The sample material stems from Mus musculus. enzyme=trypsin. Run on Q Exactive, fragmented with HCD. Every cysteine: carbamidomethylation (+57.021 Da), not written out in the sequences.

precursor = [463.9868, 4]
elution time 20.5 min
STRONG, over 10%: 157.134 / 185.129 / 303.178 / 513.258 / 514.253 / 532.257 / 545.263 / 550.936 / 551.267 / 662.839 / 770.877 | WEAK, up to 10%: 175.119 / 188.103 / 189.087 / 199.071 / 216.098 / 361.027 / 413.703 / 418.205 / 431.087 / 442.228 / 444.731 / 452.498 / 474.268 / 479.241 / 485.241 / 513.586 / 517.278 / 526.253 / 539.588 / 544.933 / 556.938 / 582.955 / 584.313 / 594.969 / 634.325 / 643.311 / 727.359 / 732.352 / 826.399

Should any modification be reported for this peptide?
Yes; a diglycine remnant of ubiquitin on K7.

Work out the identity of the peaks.
175.119 y1 +R; 474.268 y4 +EAV; 732.352 y6 +EE; 444.731 y7^2 +R; 513.258 y8^2 +H; 634.325 y9^2 +K(gg); 662.839 y10^2 +G; 442.228 y10^3; 727.359 y11^2 +E; 485.241 y11^3; 770.877 y12^2 +S; 514.253 y12^3; 556.938 y13^3 +Q; 185.129 b2 +AL; 826.399 y13-17^2; 157.134 a2; 188.103 QS-28 internal; 216.098 QS internal

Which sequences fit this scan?
- ALQSEGK(gg)HREEEAVR | 0.99

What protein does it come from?
Interferon-induced very large GTPase 1 (Gvin1, Q80SU7), residues 114 to 128.